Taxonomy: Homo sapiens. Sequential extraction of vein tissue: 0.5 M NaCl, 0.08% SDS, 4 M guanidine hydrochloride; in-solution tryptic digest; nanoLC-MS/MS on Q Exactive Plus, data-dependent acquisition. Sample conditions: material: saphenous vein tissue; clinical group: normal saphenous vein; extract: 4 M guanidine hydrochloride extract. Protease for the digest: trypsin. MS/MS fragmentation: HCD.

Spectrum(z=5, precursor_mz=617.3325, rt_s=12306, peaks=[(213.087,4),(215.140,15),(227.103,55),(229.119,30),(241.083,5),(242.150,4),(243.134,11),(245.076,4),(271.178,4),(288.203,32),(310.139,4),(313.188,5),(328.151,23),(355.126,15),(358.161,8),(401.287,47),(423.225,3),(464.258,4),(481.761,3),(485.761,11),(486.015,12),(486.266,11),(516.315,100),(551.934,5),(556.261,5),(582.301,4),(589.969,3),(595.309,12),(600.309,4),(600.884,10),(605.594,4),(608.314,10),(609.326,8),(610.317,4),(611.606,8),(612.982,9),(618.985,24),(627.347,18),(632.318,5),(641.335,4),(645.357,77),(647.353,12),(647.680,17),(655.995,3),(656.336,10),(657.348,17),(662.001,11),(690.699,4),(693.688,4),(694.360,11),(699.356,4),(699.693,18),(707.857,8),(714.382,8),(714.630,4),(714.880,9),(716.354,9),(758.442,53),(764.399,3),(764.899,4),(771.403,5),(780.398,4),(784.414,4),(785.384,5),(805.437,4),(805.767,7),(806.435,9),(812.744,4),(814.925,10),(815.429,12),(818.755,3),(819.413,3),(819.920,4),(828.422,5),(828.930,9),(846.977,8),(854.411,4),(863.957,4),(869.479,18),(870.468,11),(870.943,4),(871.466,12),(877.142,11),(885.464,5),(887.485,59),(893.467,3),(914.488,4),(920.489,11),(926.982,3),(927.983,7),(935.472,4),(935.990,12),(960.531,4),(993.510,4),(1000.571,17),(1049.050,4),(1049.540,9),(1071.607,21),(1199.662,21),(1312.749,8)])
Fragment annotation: int TL 215.140, int PE 227.103, b2 229.119, int IQ 242.150, int EL 243.134, int ED 245.076, y2-NH3 271.178, y2 288.203, int PET-H2O 310.139, int IQA 313.188, int PET 328.151, int LED 358.161, y3 401.287, y4 516.315, b5 556.261, y5-H2O 627.347, y5 645.357, y6 758.442, y7-H2O 869.479, y7 887.485, y16^2 960.531, y8 1000.571, y9 1071.607, y10 1199.662, y11 1312.749
Assignment: DLPETLNELHLDHNKIQAIELEDLLR isolated at M+1 (0.90)
PTMs: none; Calculated monoisotopic mass: 3080.6142 Da; Intensity explained: 54%; Source protein: Biglycan (BGN, P21810); Protein's organism: Homo sapiens; Neutral mass: 3081.626 Da (M+1 peak)